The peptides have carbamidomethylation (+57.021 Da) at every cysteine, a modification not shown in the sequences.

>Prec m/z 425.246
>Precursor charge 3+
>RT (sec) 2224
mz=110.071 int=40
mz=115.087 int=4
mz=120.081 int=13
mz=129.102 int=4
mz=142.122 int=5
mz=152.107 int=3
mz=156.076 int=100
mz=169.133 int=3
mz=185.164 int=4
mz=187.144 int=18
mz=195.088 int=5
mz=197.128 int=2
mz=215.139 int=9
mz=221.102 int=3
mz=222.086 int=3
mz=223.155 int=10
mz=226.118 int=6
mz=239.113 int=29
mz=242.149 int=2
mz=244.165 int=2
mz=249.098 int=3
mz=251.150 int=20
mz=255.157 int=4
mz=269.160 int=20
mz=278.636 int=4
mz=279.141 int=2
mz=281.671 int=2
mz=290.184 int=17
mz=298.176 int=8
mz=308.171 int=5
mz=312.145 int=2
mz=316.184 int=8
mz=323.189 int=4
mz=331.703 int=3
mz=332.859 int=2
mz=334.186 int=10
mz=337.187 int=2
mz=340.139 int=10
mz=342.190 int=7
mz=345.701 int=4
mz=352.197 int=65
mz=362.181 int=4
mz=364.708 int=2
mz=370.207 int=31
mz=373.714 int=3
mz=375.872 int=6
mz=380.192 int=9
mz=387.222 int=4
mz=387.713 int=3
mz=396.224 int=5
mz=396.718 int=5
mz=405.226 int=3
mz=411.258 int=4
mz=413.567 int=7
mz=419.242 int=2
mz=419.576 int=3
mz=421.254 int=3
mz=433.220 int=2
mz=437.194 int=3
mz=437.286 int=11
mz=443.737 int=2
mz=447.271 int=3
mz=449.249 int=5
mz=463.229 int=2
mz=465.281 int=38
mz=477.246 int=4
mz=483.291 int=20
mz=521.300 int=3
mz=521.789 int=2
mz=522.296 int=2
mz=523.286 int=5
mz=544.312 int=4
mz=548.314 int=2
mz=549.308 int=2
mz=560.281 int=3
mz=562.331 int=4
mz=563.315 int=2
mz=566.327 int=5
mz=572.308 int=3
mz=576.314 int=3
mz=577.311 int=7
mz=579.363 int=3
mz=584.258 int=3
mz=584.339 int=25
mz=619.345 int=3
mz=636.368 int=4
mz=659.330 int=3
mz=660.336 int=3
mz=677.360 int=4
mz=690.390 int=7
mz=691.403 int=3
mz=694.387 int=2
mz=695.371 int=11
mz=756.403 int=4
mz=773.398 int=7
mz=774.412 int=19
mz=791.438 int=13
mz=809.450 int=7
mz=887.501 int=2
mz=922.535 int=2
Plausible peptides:
1. LTHLPQTLTIH (99%)
PTMs: none
Theoretical neutral mass: 1272.7190 Da
Explained intensity: 71%
Bonds covered: 9 of 10
Protein: Ubl carboxyl-terminal hydrolase 18 (USP18, Q9UMW8)
Location: 245-255
Organism: Homo sapiens
Order not fixed by the main ion series: L1-T2
Assigned peaks: 110.07 -> H immonium | 156.08 -> y1 | 187.14 -> a2 | 197.13 -> b2-H2O | 215.14 -> b2 | 221.10 -> internal TH-H2O | 226.12 -> internal PQ | 239.11 -> internal TH | 242.15 -> y4 2+ | 251.15 -> y2-H2O | 269.16 -> y2 | 281.67 -> b5 2+ | 298.18 -> internal TLT-H2O | 316.18 -> internal TLT | 334.19 -> b3-H2O | 337.19 -> b6-NH3 2+ | 345.70 -> b6 2+ | 352.20 -> b3 | 370.21 -> y3 | 387.22 -> b7-H2O 2+ | 387.71 -> b7-NH3 2+ | 396.22 -> b7 2+ | 396.72 -> y7-NH3 2+ | 405.23 -> y7 2+ | 419.24 -> p-H2O 3+ | 419.58 -> p-H2O 3+ iso1 | 437.29 -> a4 | 447.27 -> b4-H2O | 449.25 -> internal THLP | 465.28 -> b4 | 483.29 -> y4 | 521.79 -> y9-NH3 2+ | 522.30 -> y9-NH3 2+ iso1 | 562.33 -> b5 | 566.33 -> y5-H2O | 572.31 -> y10-NH3 2+ | 584.34 -> y5 | 690.39 -> b6 | 694.39 -> y6-H2O | 695.37 -> y6-NH3 | 774.41 -> b7-NH3 | 791.44 -> b7 | 809.45 -> y7 | 887.50 -> b8-NH3 | 922.54 -> y8

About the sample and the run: Organism(s): Homo sapiens. MS2 fragmentation method: HCD.